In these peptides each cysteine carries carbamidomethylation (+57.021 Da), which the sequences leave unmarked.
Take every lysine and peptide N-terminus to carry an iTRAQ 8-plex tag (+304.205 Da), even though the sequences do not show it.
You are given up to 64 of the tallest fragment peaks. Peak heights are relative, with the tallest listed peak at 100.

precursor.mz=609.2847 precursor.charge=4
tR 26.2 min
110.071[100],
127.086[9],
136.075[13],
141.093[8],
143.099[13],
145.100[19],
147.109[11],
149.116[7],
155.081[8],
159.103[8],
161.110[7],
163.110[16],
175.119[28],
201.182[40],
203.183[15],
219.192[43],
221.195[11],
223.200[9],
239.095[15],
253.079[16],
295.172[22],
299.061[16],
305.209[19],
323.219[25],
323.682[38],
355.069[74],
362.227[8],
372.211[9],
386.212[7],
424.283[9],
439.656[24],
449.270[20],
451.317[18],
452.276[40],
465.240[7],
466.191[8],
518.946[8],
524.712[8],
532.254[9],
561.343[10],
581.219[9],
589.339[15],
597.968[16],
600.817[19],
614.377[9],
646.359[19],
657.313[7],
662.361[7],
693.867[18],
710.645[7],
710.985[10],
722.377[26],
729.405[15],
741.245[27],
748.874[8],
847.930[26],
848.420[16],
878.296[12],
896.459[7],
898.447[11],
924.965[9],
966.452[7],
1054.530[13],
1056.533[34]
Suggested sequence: CKPNYDGIHCDMCR (99%)
Calculated mass: 2433.1271 Da
Taxon: Penaeus vannamei
Precursor neutral mass: 2433.110 Da
Explained peaks: 175.119 = y1, 466.191 = y3, 581.219 = y4, 741.245 = y5, 878.296 = y6, 439.656 = y6++, 524.712 = y8++, 657.313 = y13+++, 465.240 = b1, 449.270 = b2++, 693.867 = b6++, 722.377 = b7++, 110.071 = H immonium, 136.075 = Y immonium, 305.209 = cleaved tag

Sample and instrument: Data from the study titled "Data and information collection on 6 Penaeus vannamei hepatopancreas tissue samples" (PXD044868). Material from Penaeus vannamei was analysed. Experimental condition: material: hepatopancreas; treatment: white spot syndrome virus infection; time: 12 h post infection. The proteins had been digested by trypsin. The experiment used Q Exactive HF as its mass spectrometer.